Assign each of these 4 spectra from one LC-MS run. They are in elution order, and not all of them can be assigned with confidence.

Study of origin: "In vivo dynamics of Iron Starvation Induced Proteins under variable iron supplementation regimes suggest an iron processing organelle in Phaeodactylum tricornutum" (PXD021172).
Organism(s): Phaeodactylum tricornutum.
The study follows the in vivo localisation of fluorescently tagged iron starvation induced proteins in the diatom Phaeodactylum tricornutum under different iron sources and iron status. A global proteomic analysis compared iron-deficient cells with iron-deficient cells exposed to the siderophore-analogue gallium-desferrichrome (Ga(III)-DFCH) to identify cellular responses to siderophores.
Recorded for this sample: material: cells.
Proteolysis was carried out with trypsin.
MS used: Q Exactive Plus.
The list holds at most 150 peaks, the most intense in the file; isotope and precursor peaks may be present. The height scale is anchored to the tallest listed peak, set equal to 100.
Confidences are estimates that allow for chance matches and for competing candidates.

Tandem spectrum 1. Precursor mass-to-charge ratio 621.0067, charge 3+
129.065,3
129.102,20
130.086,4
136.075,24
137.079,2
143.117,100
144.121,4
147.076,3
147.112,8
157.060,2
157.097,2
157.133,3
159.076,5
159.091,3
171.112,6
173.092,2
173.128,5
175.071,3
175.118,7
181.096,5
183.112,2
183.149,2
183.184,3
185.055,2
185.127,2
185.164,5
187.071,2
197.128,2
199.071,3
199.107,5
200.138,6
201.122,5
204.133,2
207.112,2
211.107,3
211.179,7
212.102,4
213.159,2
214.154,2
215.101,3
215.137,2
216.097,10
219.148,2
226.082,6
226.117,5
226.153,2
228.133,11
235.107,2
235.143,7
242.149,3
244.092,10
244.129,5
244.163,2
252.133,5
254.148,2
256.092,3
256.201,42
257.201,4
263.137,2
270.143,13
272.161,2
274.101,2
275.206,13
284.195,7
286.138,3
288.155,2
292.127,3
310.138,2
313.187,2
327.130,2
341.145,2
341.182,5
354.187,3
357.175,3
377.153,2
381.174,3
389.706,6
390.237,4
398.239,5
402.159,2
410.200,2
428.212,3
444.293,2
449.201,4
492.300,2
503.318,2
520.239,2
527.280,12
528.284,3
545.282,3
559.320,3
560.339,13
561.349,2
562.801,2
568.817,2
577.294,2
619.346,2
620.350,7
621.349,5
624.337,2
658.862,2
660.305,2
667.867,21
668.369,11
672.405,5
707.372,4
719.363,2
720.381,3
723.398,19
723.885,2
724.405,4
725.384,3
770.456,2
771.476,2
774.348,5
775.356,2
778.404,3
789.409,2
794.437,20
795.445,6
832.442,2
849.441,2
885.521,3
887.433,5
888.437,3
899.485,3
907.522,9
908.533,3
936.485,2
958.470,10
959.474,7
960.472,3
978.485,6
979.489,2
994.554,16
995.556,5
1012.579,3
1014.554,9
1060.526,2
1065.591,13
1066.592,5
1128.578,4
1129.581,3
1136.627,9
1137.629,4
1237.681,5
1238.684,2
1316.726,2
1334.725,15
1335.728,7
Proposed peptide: (cam)-IINEPTAASLAYGLDKK [0.90]
PTMs: carbamidomethylation on the N-terminus
Mass error: -0.5 ppm
Measured neutral mass: 1859.998 Da
Interpreted peaks: y1-H2O at 129.10, y1-NH3 at 130.09, Imm-Y at 136.08, Imm-Y iso1 at 137.08, a1 at 143.12, a1 iso1 at 144.12, y1 at 147.11, internal LA-CO at 157.13, internal AS at 159.08, b1 at 171.11, internal TA at 173.09, internal SL-CO at 173.13, internal PT-H2O at 181.10, internal SL-H2O at 183.11, internal LA at 185.13, internal PT at 199.11, internal IN-CO at 200.14, internal SL at 201.12, internal AY-CO at 207.11, internal NE-CO at 216.10, internal NE-H2O at 226.08, internal IN at 228.13, internal AY at 235.11, internal NE at 244.09, internal DK at 244.13, internal PTA-H2O at 252.13, a2 at 256.20, a2 iso1 at 257.20, internal PTA at 270.14, y5-NH3++ at 272.16, y2 at 275.21, b2 at 284.20, internal GLD at 286.14, internal AYG at 292.13, internal NEP at 341.15, internal PTAA at 341.18, internal INE at 357.18, y3 at 390.24, b3 at 398.24, internal PTAAS at 428.21, internal YGLD at 449.20, y4 at 503.32, b4 at 527.28, b4 iso1 at 528.28, y5 at 560.34, y11++ at 568.82, y12++ at 619.35, b5 at 624.34, y13-H2O++ at 658.86, y13++ at 667.87, y13++ iso1 at 668.37, b6-H2O at 707.37, y6 at 723.40, y6 iso1 at 724.41, b6 at 725.38, b7-H2O at 778.40, y15++ at 789.41, y7 at 794.44, y7 iso1 at 795.45, b8-H2O at 849.44, y8 at 907.52, y9 at 994.55, y9 iso1 at 995.56, y10 at 1065.59, y10 iso1 at 1066.59, y11 at 1136.63, y11 iso1 at 1137.63, y12 at 1237.68, y12 iso1 at 1238.68, y13-H2O at 1316.73, y13 at 1334.73, y13 iso1 at 1335.73

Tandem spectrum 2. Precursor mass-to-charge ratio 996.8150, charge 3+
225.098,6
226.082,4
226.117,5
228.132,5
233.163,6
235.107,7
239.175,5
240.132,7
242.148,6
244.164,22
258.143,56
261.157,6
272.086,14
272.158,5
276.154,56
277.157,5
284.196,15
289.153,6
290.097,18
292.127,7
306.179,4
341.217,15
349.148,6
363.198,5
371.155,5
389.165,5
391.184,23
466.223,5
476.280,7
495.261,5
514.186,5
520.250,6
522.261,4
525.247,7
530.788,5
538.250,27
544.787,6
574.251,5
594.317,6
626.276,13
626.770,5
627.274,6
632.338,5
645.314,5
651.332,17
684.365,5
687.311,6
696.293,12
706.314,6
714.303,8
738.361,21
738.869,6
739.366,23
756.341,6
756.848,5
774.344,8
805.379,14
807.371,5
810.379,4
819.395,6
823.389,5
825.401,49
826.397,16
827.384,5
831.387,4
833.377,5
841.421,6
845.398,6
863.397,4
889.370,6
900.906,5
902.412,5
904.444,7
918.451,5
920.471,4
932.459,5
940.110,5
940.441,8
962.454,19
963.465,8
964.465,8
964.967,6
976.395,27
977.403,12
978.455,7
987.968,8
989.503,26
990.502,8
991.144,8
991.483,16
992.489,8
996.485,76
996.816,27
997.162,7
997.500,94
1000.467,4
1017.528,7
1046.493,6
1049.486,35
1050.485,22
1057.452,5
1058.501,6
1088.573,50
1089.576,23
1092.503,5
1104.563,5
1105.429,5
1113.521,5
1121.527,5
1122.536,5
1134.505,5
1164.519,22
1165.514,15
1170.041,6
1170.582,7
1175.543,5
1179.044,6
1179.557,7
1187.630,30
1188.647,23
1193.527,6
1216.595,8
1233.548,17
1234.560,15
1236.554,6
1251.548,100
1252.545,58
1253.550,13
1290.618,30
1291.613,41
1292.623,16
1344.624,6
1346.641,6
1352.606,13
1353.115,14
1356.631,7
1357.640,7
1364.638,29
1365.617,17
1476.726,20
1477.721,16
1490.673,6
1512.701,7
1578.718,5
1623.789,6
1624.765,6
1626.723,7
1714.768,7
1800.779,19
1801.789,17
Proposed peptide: GILGYQNKDVVSSDFISDSHSSIFDEK selected as M+1 [0.99]
PTMs: none
Measured neutral mass: 2987.423 Da (M+1 peak)
Interpreted peaks: internal SH at 225.10, internal FI-CO at 233.16, y2-H2O at 258.14, internal FI at 261.16, internal SSD-H2O at 272.09, y2 at 276.15, y2 iso1 at 277.16, b3 at 284.20, internal SSD at 290.10, internal YQ at 292.13, b4 at 341.22, internal GYQ at 349.15, internal VSSD at 389.17, y3 at 391.18, b9++ at 495.26, y9++ at 525.25, y4 at 538.25, b10++ at 544.79, y10-NH3++ at 574.25, b11++ at 594.32, y11++ at 626.28, b6 at 632.34, y5 at 651.33, y6 at 738.36, y6 iso1 at 739.37, y13++ at 756.34, y13++ iso1 at 756.85, y7-H2O at 807.37, y7 at 825.40, y7 iso1 at 826.40, y16++ at 900.91, y8 at 962.45, y8 iso1 at 963.47, y8 iso2 at 964.47, b9 at 989.50, b9 iso1 at 990.50, y9 at 1049.49, y9 iso1 at 1050.49, b10 at 1088.57, b10 iso1 at 1089.58, y20++ at 1121.53, y10 at 1164.52, y10 iso1 at 1165.51, y21-NH3++ at 1170.04, b11 at 1187.63, b23-H2O++ at 1216.60, y11-H2O at 1233.55, y11-H2O iso1 at 1234.56, y11 at 1251.55, y11 iso1 at 1252.55, y11 iso2 at 1253.55, b24-NH3++ at 1290.62, y12-H2O at 1346.64, y24++ at 1352.61, y24++ iso1 at 1353.12, b25++ at 1356.63, y12 at 1364.64, b14 at 1476.73, b14 iso1 at 1477.72, b15 at 1623.79, y14 at 1626.72, y16 at 1800.78, y16 iso1 at 1801.79

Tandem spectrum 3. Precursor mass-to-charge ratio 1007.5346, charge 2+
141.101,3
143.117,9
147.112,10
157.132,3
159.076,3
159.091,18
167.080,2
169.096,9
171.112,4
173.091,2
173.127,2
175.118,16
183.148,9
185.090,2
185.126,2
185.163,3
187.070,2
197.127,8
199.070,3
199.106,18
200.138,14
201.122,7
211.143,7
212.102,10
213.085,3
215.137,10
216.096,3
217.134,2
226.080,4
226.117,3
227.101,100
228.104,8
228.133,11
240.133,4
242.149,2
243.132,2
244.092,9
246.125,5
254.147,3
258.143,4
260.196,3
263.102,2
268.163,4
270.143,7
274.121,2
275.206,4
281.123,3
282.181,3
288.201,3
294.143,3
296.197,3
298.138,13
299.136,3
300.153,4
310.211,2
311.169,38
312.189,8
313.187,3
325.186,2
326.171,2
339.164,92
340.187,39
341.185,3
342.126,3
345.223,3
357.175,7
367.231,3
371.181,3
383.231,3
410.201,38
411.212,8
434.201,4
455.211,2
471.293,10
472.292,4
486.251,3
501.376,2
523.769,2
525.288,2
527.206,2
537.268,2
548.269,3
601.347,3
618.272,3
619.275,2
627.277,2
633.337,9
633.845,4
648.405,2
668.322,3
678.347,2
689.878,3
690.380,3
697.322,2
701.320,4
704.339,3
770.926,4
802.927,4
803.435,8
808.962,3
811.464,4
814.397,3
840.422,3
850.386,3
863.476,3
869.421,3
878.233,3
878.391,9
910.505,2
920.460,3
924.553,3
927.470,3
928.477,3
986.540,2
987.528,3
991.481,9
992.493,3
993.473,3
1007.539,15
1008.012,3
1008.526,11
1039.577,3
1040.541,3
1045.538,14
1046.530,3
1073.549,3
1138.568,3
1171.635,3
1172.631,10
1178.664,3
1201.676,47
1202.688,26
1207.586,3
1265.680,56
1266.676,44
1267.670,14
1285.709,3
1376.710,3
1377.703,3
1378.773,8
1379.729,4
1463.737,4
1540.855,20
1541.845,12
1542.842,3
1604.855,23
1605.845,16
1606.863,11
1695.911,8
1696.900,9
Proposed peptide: AN(-nh3)GLAPEIPEDLYM(ox)LIKK [0.70]; or none of these [0.30]
Measured neutral mass: 2013.055 Da
Interpreted peaks: y1 at 147.11, b3 at 226.08, internal GLA at 242.15, y2 at 275.21, internal LAP at 282.18, internal APE at 298.14, a4 at 311.17, b4 at 339.16, internal PEI at 340.19, internal PED at 342.13, b5 at 410.20, internal IPED at 455.21, y4 at 501.38, internal LYM(ox)L at 537.27, internal PEDLY at 618.27, internal PEDLY iso1 at 619.28, y10++ at 633.34, y5 at 648.41, y11++ at 689.88, y11++ iso1 at 690.38, y13-CH4SO++ at 770.93, y13++ at 802.93, y6 at 811.46, y7 at 924.55, y8 at 1039.58, y10-CH4SO at 1201.68, y10-CH4SO iso1 at 1202.69, y10 at 1265.68, y10 iso1 at 1266.68, y10 iso2 at 1267.67, y11 at 1378.77, y13-CH4SO at 1540.86, y13 at 1604.86, y13 iso1 at 1605.85

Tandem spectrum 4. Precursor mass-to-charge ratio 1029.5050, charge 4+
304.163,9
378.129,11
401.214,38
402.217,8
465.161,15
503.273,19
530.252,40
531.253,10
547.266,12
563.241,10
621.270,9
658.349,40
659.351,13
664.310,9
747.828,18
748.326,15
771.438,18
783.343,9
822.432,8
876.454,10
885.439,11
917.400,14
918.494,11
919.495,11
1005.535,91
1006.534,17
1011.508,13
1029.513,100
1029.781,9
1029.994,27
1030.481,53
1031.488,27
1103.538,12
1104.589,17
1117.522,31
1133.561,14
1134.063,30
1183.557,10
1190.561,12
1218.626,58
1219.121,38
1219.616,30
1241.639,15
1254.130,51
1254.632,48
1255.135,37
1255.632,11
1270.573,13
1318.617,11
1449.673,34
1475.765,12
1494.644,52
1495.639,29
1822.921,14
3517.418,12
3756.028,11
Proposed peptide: FDQRPDTGISFDDIAGIDEAKAEFEEIVSFLKEPER selected as M+1 [0.99]
PTMs: none
Measured neutral mass: 4113.991 Da (M+1 peak)
Interpreted peaks: y2 at 304.16, internal FDD at 378.13, y3 at 401.21, y3 iso1 at 402.22, internal SFDD at 465.16, y8++ at 503.27, y4 at 530.25, y4 iso1 at 531.25, b4 at 547.27, y5 at 658.35, y5 iso1 at 659.35, b13++ at 747.83, b13++ iso1 at 748.33, y6 at 771.44, y14++ at 876.45, b8 at 917.40, y7 at 918.49, y7 iso1 at 919.50, y8 at 1005.54, y8 iso1 at 1006.53, y17++ at 1011.51, y9 at 1104.59, b10 at 1117.52, y19++ at 1133.56, y19++ iso1 at 1134.06, y21++ at 1218.63, y21++ iso1 at 1219.12, y21++ iso2 at 1219.62, y22++ at 1254.13, y22++ iso1 at 1254.63, y22++ iso2 at 1255.14, y22++ iso3 at 1255.63, y12 at 1475.77, b13 at 1494.64, b13 iso1 at 1495.64, y15 at 1822.92